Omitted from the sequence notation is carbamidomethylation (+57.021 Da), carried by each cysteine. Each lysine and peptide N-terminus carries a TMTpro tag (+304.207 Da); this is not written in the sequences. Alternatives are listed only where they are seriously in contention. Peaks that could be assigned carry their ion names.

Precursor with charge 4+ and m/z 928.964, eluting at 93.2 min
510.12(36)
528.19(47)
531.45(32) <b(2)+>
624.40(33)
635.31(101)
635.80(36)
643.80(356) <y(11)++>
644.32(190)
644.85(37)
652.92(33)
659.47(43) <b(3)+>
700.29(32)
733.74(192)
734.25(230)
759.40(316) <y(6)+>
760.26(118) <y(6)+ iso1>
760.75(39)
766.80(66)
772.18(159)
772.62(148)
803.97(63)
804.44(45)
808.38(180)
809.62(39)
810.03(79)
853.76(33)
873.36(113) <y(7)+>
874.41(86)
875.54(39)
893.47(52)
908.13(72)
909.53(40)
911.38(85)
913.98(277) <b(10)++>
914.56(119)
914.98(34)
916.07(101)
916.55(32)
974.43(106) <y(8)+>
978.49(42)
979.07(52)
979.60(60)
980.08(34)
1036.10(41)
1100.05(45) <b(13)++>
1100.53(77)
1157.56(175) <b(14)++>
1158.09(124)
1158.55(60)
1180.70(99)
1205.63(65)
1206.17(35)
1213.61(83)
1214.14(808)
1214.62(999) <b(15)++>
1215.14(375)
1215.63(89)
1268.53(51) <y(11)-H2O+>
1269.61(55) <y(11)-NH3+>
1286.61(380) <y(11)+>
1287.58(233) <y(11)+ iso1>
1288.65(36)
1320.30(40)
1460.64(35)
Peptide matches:
1. LLQACIDEFKENEDLPNTTNPDDWAR: probable, 90%
Formula: C149[13C]14H252N38[15N]4O54S | Matched intensity: 42% | Backbone bonds with an ion: 9 of 25 | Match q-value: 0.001 | Species: Streptomyces formicae | Peptide ends: one end was not made by the enzyme

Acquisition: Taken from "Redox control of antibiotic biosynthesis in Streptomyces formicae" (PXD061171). The sample was obtained from Streptomyces formicae. Sample conditions: material: whole-cell biomass; medium: SFM agar; time: 5 days growth. The digest was prepared with trypsin. MS/MS on Orbitrap Eclipse, fragmentation by CID. Low-resolution MS/MS; allow 0.5 m/z on fragment masses.